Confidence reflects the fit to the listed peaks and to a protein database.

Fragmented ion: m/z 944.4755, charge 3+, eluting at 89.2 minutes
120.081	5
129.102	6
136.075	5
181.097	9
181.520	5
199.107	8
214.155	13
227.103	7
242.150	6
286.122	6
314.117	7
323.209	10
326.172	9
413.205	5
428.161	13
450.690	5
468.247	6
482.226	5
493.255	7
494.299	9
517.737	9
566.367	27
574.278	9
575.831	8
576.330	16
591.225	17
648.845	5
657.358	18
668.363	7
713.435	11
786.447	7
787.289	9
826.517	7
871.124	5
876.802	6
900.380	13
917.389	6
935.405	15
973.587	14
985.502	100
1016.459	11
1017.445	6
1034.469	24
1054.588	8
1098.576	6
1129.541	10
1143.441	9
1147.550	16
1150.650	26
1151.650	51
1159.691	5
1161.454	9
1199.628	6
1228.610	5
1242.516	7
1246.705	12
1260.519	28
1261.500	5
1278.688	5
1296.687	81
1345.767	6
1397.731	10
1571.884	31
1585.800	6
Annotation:
468.247 → y4
668.363 → y6
985.502 → y9
493.255 → y9²⁺
1098.576 → y10
1199.628 → y11
1296.687 → y12
648.845 → y12²⁺
1397.731 → y13
1585.800 → y15
242.150 → b2
935.405 → b9
1034.469 → b10
1147.550 → b11
129.102 → y1-H2O
326.172 → y6-NH3²⁺
1278.688 → y12-H2O
413.205 → b4-NH3
917.389 → b9-H2O
1016.459 → b10-H2O
1017.445 → b10-NH3
1129.541 → b11-H2O
1228.610 → b12-H2O
214.155 → a2
181.097 → int. TP-H2O
199.107 → int. TP
136.075 → Y immonium
ID: QISTSESSDVLVSTTPTIPGYSITGYK
Confidence: strong
Mods: none
Elemental formula: C124H199N29O46
Mass error: -2.7 ppm
Share of listed intensity explained: 47%
Source protein: DUF74 family protein, putative (TGME49_211300, A0A125YY70)
Taxon: Toxoplasma gondii
Precursor neutral mass: 2830.405 Da
Residues whose order the peaks leave open: Q1-I2, S3-D9, S13-T14, P19-Y21, S22-I23, T24-K27

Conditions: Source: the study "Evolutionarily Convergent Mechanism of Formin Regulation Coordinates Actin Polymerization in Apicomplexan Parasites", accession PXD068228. The material is from Toxoplasma gondii ME49. The peptides result from digestion with trypsin. The instrument in this experiment was Orbitrap Eclipse.